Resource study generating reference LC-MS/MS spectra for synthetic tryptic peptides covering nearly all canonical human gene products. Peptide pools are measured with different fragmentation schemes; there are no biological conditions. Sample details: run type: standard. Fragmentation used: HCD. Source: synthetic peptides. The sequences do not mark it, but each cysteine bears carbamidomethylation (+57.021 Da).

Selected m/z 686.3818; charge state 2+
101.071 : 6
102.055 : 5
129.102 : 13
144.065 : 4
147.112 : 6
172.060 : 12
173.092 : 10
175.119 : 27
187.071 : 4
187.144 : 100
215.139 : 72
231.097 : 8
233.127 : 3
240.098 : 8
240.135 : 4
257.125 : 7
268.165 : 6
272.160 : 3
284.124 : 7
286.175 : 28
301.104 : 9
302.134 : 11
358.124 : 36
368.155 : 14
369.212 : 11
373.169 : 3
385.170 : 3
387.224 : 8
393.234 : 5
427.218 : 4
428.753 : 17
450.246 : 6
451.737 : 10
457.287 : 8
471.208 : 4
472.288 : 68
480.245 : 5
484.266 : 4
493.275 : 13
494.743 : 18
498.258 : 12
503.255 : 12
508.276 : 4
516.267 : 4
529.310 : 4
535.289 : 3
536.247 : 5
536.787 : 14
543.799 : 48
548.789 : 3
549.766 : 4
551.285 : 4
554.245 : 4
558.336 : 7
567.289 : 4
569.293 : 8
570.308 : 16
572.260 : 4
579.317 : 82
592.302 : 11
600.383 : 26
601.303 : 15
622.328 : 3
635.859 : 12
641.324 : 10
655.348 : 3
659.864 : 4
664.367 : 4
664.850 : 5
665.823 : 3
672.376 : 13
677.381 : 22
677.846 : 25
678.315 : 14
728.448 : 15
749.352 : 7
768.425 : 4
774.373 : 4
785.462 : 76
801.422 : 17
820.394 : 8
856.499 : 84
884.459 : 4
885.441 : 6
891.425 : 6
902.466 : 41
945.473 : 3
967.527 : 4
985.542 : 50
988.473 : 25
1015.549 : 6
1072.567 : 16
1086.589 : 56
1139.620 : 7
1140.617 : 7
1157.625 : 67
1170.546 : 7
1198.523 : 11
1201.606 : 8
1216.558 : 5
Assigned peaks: 175.12 is y1, 472.29 is y4, 600.38 is y5, 728.45 is y6, 785.46 is y7, 393.23 is y7++, 856.50 is y8, 428.75 is y8++, 985.54 is y9, 493.28 is y9++, 1086.59 is y10, 543.80 is y10++, 1157.63 is y11, 579.32 is y11++, 635.86 is y12++, 215.14 is b2, 286.18 is b3, 387.22 is b4, 516.27 is b5, 967.53 is y9-H2O, 484.27 is y9-H2O++, 535.29 is y10-NH3++, 1139.62 is y11-H2O, 570.31 is y11-H2O++, 268.17 is b3-H2O, 369.21 is b4-H2O, 498.26 is b5-H2O, 569.29 is b6-H2O, 187.14 is a2, 677.38 is prec-H2O++, 173.09 is internal AT, 231.10 is internal TE, 257.13 is internal AGQ, 284.12 is internal ATE-H2O, 302.13 is internal ATE, 373.17 is internal ATEA, 101.07 is Q immonium, 102.06 is E immonium, 1140.62 is y11-H2O M+1
Matches:
1. TLATEAGQKPSLR, probability 99%
Modifications: none; Formula: C58H102N18O20; Matched intensity: 66%; Observed mass: 1370.749 Da; Residues the ladder does not order: P10-L12